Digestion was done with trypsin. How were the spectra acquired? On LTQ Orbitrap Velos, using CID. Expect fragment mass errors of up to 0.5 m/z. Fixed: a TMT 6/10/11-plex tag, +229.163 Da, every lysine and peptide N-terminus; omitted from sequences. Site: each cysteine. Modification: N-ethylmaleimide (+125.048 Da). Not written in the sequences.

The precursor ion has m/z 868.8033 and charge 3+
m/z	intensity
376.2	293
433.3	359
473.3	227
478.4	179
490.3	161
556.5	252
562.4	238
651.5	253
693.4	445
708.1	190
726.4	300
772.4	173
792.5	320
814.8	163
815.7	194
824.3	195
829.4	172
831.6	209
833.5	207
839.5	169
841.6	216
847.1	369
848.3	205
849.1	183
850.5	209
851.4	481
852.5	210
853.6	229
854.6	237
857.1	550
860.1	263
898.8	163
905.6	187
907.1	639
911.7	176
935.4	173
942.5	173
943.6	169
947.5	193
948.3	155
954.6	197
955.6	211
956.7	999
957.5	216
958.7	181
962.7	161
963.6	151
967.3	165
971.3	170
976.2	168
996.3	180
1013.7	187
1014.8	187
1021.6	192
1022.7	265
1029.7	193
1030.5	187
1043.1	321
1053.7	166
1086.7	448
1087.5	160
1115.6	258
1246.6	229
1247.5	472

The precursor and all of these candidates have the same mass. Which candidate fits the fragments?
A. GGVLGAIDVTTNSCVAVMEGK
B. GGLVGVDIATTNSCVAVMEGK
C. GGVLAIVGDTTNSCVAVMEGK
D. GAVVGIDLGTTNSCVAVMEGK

D (GAVVGIDLGTTNSCVAVMEGK).

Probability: 0.99
Fragment matches: b17++ 956.7 | b16++ 907.1 | b19++ 1086.7 | y4 693.4 | y2 433.3 | y5 792.5 | b6 726.4 | y1 376.2 | b4 556.5 | y3 562.4 | b7 841.6 | b8 954.6 | b13++ 708.1 | y7 962.7